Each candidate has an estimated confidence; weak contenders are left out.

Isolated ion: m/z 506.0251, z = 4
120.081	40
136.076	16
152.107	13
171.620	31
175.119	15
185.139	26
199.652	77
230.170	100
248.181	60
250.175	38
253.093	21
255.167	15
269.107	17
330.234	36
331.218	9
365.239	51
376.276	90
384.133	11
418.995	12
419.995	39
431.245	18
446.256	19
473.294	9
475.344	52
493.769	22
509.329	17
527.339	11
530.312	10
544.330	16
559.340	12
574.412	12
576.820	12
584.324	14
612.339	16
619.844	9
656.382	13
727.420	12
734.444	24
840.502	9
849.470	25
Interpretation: [TMT6plex]-M[Oxidation]LTEAIMHDC[Carbamidomethyl]VVK[TMT6plex]
Estimated confidence: 0.70
Alternative assignments: [TMT6plex]-MLTEAIM[Oxidation]HDC[Carbamidomethyl]VVK[TMT6plex] 0.20
Too few site-determining ions to place the modification firmly.
Ion assignments, taking the likeliest candidate:
120.081	40 "unassigned"
136.076	16 "unassigned"
152.107	13 "unassigned"
171.620	31 "unassigned"
175.119	15 "unassigned"
185.139	26 "unassigned"
199.652	77 "unassigned"
230.170	100 "cleaved tag"
248.181	60 "unassigned"
250.175	38 "unassigned"
253.093	21 "unassigned"
255.167	15 "unassigned"
269.107	17 "unassigned"
330.234	36 "unassigned"
331.218	9 "unassigned"
365.239	51 "unassigned"
376.276	90 "y1"
384.133	11 "internal MHD"
418.995	12 "unassigned"
419.995	39 "unassigned"
431.245	18 "unassigned"
446.256	19 "unassigned"
473.294	9 "unassigned"
475.344	52 "y2"
493.769	22 "y6^2"
509.329	17 "unassigned"
527.339	11 "b3-CH4SO"
530.312	10 "unassigned"
544.330	16 "unassigned"
559.340	12 "unassigned"
574.412	12 "y3"
576.820	12 "unassigned"
584.324	14 "unassigned"
612.339	16 "unassigned"
619.844	9 "unassigned"
656.382	13 "b4-CH4SO"
727.420	12 "b5-CH4SO"
734.444	24 "y4"
840.502	9 "b6-CH4SO"
849.470	25 "y5"

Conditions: The sample analysed here came from Homo sapiens. Sample conditions: material: lung tissue; clinical group: never-smoker lung adenocarcinoma without EGFR or ALK alteration; extract: tryptic peptides, high-pH reversed-phase fraction, global proteome; fraction: 2. The peptides result from digestion with trypsin. The measurements used Q Exactive as the mass spectrometer and HCD for fragmentation.